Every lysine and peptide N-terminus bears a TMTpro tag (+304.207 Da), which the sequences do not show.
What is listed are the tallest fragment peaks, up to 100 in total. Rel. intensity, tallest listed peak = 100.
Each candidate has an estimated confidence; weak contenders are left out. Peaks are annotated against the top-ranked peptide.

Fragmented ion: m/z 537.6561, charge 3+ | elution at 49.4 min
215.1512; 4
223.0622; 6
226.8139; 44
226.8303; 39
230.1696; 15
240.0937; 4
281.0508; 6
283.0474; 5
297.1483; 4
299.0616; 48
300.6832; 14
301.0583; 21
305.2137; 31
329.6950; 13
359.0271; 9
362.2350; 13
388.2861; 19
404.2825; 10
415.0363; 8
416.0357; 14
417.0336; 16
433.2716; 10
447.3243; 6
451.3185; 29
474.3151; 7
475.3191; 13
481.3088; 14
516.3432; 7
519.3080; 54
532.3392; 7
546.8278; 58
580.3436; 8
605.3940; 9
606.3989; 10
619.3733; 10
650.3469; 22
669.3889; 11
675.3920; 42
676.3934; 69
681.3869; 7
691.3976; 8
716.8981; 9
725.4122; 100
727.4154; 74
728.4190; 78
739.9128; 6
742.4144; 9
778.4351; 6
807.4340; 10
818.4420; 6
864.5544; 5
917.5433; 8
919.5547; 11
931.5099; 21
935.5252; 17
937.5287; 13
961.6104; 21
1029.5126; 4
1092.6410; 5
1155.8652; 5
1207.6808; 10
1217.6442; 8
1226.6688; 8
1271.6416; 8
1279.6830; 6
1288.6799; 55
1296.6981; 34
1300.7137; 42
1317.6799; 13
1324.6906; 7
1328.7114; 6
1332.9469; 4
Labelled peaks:
305.2137  whole tag
404.2825  b1+
481.3088  y6++
519.3080  b2+
546.8278  y7++
650.3469  b3+
669.3889  b7++
818.4420  b5+
864.5544  y5+
961.6104  y6+
1092.6410  y7+
1207.6808  y8+
Peptide call: VDMPASKVR
Est. probability: 99%
Modified residues: only the fixed ones
Calculated monoisotopic mass: 1609.9471 Da
Precursor mass error: -0.4 ppm
Explained intensity: 18%
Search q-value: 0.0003
Taxon: Bdellovibrio bacteriovorus
Measured neutral mass: 1609.946 Da
Order not fixed by the main ion series: S6-K7, V8-R9

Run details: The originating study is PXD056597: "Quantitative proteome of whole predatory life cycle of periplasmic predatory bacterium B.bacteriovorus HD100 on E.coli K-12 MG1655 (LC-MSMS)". The analysed material came from Bdellovibrio bacteriovorus HD100. Sample details: strain: HD100 and K-12 MG1655; material: cell pellet; genotype: wild type; medium: Ca/HEPES buffer. Digestion protease: trypsin. Spectra from Orbitrap Fusion Lumos.